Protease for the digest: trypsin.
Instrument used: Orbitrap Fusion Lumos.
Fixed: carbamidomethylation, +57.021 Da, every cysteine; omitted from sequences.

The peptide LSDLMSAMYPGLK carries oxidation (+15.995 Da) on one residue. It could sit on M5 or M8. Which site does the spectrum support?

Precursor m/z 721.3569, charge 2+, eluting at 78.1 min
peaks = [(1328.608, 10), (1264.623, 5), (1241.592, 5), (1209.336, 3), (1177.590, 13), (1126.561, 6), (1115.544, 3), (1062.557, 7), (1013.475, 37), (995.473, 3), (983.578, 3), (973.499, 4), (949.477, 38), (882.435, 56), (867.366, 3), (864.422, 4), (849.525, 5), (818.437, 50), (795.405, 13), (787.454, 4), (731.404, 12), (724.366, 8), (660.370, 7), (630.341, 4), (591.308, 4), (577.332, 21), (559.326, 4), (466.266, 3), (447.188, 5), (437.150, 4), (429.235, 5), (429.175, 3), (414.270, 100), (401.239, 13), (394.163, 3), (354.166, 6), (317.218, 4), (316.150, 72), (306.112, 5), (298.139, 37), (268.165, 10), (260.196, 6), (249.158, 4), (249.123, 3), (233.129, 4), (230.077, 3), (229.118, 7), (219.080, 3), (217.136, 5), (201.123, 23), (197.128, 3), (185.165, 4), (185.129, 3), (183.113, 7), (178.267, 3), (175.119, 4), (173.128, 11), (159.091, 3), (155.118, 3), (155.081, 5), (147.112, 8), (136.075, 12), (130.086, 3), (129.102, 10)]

M8 fits y6+ at 724.366, y7+ at 795.405 and y8+ at 882.435; the alternative, M5, fails to. M8 carries the modification: LSDLMSAM[Oxidation]YPGLK.

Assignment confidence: high, 99%
Peaks accounted for: y1-H2O+ = 129.102; y1-NH3+ = 130.086; immonium Y = 136.075; y1+ = 147.112; internal-PG = 155.081; a2+ = 173.128; b2-H2O+ = 183.113; b2+ = 201.123; internal-MS = 219.080; internal-DL = 229.118; y2+ = 260.196; internal-PGL = 268.165; b3-H2O+ = 298.139; internal-SAM[Oxidation] = 306.112; b3+ = 316.150; y3+ = 317.218; a4+ = 401.239; y4+ = 414.270; b4+ = 429.235; internal-MSAM[Oxidation] = 437.150; internal-SDLM = 447.188; y5+ = 577.332; y6-CH4SO+ = 660.370; y6+ = 724.366; y7-CH4SO+ = 731.404; y7+ = 795.405; y8-CH4SO+ = 818.437; y8-H2O+ = 864.422; y8+ = 882.435; y9-CH4SO+ = 949.477; y9-H2O+ = 995.473; y9+ = 1013.475; y10-CH4SO+ = 1062.557; y10+ = 1126.561; y11-CH4SO+ = 1177.590; y11+ = 1241.592; y12-CH4SO+ = 1264.623; y12+ = 1328.608